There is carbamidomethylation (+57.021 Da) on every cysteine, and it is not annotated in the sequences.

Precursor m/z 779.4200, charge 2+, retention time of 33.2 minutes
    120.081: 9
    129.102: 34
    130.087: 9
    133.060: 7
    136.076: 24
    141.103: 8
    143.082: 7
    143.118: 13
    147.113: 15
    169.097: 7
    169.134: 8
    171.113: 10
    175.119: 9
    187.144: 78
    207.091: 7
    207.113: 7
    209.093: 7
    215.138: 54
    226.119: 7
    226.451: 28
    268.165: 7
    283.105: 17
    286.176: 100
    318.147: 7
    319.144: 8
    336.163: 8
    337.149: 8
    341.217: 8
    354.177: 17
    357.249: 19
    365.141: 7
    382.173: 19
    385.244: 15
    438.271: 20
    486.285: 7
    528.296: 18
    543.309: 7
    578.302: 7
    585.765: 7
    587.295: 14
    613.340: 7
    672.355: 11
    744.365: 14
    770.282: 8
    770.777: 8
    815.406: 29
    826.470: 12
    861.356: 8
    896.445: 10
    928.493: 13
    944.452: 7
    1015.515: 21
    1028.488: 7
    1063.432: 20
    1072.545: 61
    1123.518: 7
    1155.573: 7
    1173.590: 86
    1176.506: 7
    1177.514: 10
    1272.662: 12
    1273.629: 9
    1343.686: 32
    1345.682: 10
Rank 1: TIAVTGSIATDHLMK - 99%
Modifications: none; Elemental formula: C67H116N18O22S; Theoretical neutral mass: 1556.8232 Da; Explained intensity: 64%; Bond coverage: 10 of 14; Observed mass: 1556.825 Da
Fragment matches: 147.113 is y1 +K, 528.296 is y4 +HLM, 744.365 is y6 +TD, 815.406 is y7 +A, 928.493 is y8 +I, 1015.515 is y9 +S, 1072.545 is y10 +G, 1173.590 is y11 +T, 587.295 is y11^2, 1272.662 is y12 +V, 1343.686 is y13 +A, 672.355 is y13^2, 215.138 is b2 +TI, 286.176 is b3 +A, 385.244 is b4 +V, 486.285 is b5 +T, 543.309 is b6 +G, 129.102 is y1-H2O, 130.087 is y1-NH3, 1155.573 is y11-H2O, 578.302 is y11-H2O^2, 268.165 is b3-H2O, 187.144 is a2, 357.249 is a4, 143.118 is AV-CO internal, 171.113 is AV internal

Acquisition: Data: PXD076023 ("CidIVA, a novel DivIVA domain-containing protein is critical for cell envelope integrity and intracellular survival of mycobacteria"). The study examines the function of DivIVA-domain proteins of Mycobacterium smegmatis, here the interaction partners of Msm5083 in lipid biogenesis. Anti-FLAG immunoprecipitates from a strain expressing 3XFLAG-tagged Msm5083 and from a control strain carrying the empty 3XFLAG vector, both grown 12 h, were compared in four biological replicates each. Sample details: organism: Mycobacterium smegmatis; material: cell lysate immunoprecipitate; treatment: anti-FLAG pull-down; time: 12 h growth. Digestion protease: trypsin. Precursors were fragmented using HCD; instrument: orbitrap.